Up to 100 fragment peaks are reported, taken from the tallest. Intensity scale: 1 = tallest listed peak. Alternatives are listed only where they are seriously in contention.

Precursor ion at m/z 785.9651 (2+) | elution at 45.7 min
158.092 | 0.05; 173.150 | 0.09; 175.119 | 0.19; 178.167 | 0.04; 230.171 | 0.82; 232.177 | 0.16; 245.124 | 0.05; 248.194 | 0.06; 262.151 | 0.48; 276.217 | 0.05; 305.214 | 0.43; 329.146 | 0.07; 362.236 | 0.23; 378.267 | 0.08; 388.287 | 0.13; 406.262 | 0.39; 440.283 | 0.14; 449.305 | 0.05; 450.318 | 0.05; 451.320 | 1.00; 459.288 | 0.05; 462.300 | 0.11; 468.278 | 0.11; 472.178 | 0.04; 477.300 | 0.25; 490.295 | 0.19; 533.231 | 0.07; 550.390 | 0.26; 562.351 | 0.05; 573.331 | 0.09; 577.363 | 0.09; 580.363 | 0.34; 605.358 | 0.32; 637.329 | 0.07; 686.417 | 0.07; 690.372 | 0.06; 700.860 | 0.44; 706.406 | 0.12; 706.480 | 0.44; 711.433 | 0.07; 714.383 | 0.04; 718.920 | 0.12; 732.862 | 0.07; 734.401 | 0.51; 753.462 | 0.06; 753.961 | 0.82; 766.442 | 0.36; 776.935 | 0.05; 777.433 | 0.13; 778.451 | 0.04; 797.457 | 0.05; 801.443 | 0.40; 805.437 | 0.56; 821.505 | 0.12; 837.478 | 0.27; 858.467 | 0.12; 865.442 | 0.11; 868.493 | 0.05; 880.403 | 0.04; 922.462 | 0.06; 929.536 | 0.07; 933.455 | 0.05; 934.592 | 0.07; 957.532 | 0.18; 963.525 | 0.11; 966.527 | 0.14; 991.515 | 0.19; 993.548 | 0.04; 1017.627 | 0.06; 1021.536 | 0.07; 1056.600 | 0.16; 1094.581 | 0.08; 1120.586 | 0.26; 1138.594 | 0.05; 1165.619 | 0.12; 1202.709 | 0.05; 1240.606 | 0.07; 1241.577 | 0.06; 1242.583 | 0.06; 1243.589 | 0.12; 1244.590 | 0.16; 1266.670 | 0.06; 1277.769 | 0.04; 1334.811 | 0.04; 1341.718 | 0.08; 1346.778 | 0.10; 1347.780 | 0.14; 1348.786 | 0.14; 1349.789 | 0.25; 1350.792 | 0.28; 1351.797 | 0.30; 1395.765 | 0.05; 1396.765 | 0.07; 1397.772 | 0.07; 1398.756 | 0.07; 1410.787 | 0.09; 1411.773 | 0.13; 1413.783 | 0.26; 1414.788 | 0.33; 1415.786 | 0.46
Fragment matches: [(305.214, "tag ion"), (362.236, "b1"), (451.320, "y1"), (459.288, "y6-NH3^2+"), (462.300, "a2"), (490.295, "b2"), (550.390, "y2"), (573.331, "b3-CH4SO"), (637.329, "b3"), (686.417, "b4-CH4SO"), (706.480, "y4"), (753.961, "prec-CH4SO^2+"), (801.443, "b5-CH4SO"), (821.505, "y5"), (858.467, "b6-CH4SO"), (865.442, "b5"), (922.462, "b6"), (934.592, "y6"), (957.532, "b7-CH4SO"), (1017.627, "y7-CH4SO"), (1021.536, "b7"), (1056.600, "b8-CH4SO")]
Top candidate: (+304.21)-GQM(+15.99)LDGVVK(+304.21) (0.90)
Formula: C56[13C]14H121N13[15N]4O20S
Calculated mass: 1569.9046 Da
Precursor mass error: +7.1 ppm
Share of listed intensity explained: 30%
Bond coverage: 8 of 8
Probably mixed in: (+304.21)-TAQEAWEK(+304.21) (2+, m/z 785.94): b2 477.300, y2 580.363, b3 605.358, b4 734.401, y3 766.442, b5 805.437, y4 837.478, y5 966.527, b6 991.515, y6 1094.581, y7 1165.619

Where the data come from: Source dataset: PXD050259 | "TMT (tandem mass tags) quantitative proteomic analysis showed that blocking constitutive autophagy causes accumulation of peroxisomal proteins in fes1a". Species: Arabidopsis thaliana. Sample conditions: material: seedlings; medium: MS solid medium. enzyme=trypsin. Tandem mass spectra were obtained on Q Exactive HF by means of HCD fragmentation.